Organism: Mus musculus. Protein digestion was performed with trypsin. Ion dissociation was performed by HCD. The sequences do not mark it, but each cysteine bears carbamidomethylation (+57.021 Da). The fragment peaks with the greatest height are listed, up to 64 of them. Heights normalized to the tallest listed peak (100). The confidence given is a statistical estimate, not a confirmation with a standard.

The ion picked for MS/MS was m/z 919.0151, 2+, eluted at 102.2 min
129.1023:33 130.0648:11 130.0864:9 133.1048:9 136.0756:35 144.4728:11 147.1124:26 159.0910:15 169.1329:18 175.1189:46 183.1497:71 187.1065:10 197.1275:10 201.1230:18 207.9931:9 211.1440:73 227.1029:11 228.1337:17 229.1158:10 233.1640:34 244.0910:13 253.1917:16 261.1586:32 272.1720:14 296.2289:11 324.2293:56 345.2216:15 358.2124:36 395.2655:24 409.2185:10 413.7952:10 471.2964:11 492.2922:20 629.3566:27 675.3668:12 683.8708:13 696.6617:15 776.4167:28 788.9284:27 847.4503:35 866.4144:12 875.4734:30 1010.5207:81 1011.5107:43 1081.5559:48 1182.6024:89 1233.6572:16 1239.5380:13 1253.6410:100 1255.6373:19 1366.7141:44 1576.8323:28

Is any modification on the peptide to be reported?
Modifications to report: none.

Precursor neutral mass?
Subtract 1.00728 from the m/z and multiply the result by 2: 1836.016 Da.

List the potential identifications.
LFPLLATAYAFHFLGR
ID confidence: 99%

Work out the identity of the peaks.
136.0756 [immonium Y] | 175.1189 [y1] | 183.1497 [int PL-CO] | 211.1440 [int PL] | 233.1640 [a2] | 261.1586 [b2] | 324.2293 [int PLL] | 345.2216 [y3] | 358.2124 [b3] | 395.2655 [int PLLA] | 471.2964 [b4] | 492.2922 [y4] | 629.3566 [y5] | 683.8708 [y12²⁺] | 776.4167 [y6] | 788.9284 [y14²⁺] | 847.4503 [y7] | 1010.5207 [y8] | 1081.5559 [y9] | 1182.6024 [y10] | 1253.6410 [y11] | 1366.7141 [y12]